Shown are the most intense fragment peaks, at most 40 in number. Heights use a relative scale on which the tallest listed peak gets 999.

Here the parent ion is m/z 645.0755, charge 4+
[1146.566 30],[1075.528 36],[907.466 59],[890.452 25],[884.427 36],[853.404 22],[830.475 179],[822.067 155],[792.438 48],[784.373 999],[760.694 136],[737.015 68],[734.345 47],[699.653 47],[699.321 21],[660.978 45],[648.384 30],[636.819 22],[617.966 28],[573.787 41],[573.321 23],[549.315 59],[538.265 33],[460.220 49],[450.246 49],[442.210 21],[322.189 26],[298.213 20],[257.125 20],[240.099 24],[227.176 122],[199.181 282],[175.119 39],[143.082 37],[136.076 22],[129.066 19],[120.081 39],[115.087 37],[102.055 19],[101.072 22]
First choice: LLAALDEERPGRQEDAEYQAFR, 90%
Chemical formula: C111H173N33O38 | Monoisotopic mass: 2576.2619 Da | Error: +4.2 ppm | Explained intensity: 73% | Protein match: Zinc finger CCCH-type with G patch domain-containing protein (ZGPAT, Q8N5A5) | Location: 62-83 | Protein's organism: Homo sapiens | Observed mass: 2576.273 Da | Residues the ladder does not order: E8-D15, A16-A20
Explained peaks:
101.07 → imm Q
102.06 → imm E
115.09 → int. AA-28
120.08 → imm F
136.08 → imm Y
143.08 → int. AA
175.12 → y1
199.18 → a2
227.18 → b2
298.21 → b3
322.19 → y2
617.97 → y15^3+
660.98 → y16^3+
699.32 → y17^3+
699.65 → y17^3+ 13C
737.02 → y18^3+
760.69 → y19^3+
784.37 → y20^3+
822.07 → y21^3+
853.40 → y14-17^2+
884.43 → y7

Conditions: Source organism: Homo sapiens. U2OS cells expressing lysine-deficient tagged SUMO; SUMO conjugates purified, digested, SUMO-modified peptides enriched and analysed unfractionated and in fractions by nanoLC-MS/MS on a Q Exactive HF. Experimental condition: strain: U2OS; material: cells; method: Q Exactive HF. Tandem mass spectra were obtained by HCD.